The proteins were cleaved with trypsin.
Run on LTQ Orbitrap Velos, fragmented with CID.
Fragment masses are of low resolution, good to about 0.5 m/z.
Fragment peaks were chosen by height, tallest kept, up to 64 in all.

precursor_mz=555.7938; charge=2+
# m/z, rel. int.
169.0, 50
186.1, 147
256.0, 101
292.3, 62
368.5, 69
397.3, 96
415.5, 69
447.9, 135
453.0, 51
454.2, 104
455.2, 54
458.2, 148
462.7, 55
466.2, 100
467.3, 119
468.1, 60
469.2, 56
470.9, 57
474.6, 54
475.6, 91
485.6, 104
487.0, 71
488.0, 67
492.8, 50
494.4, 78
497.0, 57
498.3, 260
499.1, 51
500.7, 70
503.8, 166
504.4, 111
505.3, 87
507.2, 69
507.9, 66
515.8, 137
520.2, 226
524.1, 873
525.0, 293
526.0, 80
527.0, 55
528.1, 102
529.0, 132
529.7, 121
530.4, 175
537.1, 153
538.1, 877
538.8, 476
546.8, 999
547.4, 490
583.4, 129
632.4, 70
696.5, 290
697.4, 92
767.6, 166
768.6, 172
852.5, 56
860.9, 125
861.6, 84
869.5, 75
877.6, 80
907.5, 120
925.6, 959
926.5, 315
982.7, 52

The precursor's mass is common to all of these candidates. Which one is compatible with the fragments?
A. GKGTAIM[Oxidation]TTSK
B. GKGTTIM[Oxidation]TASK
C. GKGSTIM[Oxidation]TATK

A

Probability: 0.95
Peak annotations: 583.4 = y5, 292.3 = y5(2+), 696.5 = y6, 767.6 = y7, 925.6 = y9, 186.1 = b2, 415.5 = b5, 877.6 = b9, 907.5 = y9-H2O, 397.3 = b5-H2O, 546.8 = precursor-H2O(2+), 697.4 = y6 M+1, 926.5 = y9 M+1